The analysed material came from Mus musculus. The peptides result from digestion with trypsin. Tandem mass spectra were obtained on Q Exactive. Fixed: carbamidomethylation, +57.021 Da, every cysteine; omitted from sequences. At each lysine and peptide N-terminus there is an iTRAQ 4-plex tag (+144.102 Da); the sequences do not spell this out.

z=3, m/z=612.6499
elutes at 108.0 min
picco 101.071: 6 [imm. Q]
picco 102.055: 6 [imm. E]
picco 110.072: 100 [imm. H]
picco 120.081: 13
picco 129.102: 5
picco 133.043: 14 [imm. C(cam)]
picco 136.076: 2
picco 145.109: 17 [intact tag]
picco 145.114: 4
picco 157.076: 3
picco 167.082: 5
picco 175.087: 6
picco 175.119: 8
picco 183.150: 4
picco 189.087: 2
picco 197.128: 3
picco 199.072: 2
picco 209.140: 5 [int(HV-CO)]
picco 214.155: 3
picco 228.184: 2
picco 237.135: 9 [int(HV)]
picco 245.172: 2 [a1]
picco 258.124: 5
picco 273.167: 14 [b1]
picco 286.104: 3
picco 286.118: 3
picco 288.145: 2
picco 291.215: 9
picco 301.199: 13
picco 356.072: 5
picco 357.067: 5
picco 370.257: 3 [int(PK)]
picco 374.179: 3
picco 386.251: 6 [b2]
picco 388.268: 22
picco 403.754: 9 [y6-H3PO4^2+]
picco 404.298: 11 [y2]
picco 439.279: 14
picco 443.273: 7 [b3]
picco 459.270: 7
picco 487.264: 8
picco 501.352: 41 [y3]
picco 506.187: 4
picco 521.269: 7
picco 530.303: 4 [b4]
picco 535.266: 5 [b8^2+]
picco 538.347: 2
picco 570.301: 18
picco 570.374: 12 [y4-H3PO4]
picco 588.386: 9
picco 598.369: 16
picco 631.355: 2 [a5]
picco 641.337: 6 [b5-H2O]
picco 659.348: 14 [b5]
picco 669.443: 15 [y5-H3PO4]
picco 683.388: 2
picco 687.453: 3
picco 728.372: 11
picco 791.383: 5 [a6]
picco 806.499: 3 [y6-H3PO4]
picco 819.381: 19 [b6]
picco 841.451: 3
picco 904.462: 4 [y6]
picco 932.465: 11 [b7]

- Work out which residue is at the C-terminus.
  Leucine or isoleucine (L/I)

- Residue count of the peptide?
  13 amino acid residues.

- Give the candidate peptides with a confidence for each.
    QLGSECLHVS(+79.97)PKI, probability 0.99

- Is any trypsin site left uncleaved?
  Cleavage was missed after K12, for a total of 1.

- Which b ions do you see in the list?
  b1, b2, b3, b4, b5, b6, b7 and b8.

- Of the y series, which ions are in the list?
  y2, y3 and y6.